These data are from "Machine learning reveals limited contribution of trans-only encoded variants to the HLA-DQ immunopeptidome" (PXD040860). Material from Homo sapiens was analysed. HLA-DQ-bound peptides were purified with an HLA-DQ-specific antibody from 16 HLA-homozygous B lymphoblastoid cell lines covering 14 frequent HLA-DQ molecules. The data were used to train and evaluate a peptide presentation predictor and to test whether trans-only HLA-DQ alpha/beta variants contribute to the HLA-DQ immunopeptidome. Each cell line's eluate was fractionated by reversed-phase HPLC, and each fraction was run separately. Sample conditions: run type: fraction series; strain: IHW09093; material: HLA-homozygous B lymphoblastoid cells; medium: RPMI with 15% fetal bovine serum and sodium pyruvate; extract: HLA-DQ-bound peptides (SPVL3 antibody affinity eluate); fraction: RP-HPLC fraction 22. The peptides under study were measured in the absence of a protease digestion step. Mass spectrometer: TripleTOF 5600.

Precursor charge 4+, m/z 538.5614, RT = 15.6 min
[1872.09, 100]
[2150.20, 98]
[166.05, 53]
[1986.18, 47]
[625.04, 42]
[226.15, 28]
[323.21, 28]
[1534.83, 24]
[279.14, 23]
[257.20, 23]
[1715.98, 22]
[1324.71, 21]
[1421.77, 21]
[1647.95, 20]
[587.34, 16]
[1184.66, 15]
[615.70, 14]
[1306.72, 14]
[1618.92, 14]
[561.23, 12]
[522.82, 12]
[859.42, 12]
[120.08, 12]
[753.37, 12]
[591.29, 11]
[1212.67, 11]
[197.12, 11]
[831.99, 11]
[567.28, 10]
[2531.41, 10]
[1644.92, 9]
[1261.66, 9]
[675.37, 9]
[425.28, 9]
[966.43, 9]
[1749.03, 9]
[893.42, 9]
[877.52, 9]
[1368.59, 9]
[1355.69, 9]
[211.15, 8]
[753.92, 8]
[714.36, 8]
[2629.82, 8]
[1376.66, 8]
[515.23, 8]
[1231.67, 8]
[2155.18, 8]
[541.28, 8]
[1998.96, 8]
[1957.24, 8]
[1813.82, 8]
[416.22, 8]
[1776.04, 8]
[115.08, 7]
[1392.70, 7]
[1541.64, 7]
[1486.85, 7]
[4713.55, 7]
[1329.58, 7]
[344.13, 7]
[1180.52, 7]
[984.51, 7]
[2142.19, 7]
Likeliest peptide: LPKPPKPVSKMRMATPLLM[Oxidation] (prob. 90%)
Chemical formula: C97H171N25O23S3; Precursor error: +1.1 ppm; From protein: HLA class II histocompatibility antigen gamma chain (CD74, P04233); Protein positions: 97-115; Observed mass: 2150.216 Da; Order not shown by the fragments: L1-P2, K3-P4, K6-T15
Fragment ions: 166.05 y1, 211.15 b2, 279.14 y2, 323.21 int(PKP), 425.28 y4-CH4SO, 587.34 b16+++, 625.04 b17+++, 831.99 b15++, 1618.92 y14, 1644.92 b15-H2O, 1715.98 y15, 1749.03 y16-CH4SO, 1986.18 b18